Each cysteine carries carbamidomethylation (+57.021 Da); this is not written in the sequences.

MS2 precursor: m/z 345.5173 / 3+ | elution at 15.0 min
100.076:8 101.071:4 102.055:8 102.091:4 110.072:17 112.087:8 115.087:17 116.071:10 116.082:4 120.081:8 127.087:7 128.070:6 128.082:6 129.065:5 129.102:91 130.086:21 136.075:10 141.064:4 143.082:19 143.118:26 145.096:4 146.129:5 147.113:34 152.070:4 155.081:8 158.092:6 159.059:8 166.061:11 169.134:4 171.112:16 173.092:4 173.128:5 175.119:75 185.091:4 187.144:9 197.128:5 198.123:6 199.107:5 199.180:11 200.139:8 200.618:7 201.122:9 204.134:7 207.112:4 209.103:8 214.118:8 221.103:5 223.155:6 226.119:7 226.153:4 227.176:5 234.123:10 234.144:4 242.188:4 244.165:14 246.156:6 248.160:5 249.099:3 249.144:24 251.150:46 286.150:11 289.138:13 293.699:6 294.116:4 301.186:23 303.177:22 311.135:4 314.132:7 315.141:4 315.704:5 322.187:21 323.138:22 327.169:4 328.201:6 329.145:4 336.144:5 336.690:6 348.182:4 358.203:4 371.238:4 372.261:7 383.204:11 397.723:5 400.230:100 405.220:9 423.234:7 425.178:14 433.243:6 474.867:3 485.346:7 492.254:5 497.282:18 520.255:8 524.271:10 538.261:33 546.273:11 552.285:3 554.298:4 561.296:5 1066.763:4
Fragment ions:
101.07,imm Q
110.07,imm H
112.09,imm R-NH3
158.09,y(1)-NH3
175.12,y(1)
200.62,y(3)++
223.16,a(2)
249.14,y(4)++
251.15,b(2)
286.15,y(2)-NH3
303.18,y(2)
314.13,internal TDP
322.19,b(3)
383.20,y(3)-NH3
400.23,y(3)
405.22,b(4)-H2O
423.23,b(4)
425.18,internal HATD
497.28,y(4)
520.26,b(5)-H2O
538.26,b(5)
Peptide call: LHATDPPQR
Estimated probability: 99%
Molecular formula: C44H71N15O14
Calculated monoisotopic mass: 1033.5305 Da
Precursor error: -0.4 ppm
Bond coverage: 7 of 8
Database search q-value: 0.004
Termini: one end was not made by the enzyme

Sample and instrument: The sample material stems from Marchantia polymorpha. Conditions of this sample: run type: fraction series; material: thallus with rhizoids; pooled conditions: Tak-1, Tak-2, Mpfer-1, Mpmri-1; extract: strong cation exchange fractionation; fraction: SCX fraction 8. For digestion, trypsin was used. Measured on Q Exactive Plus (HCD).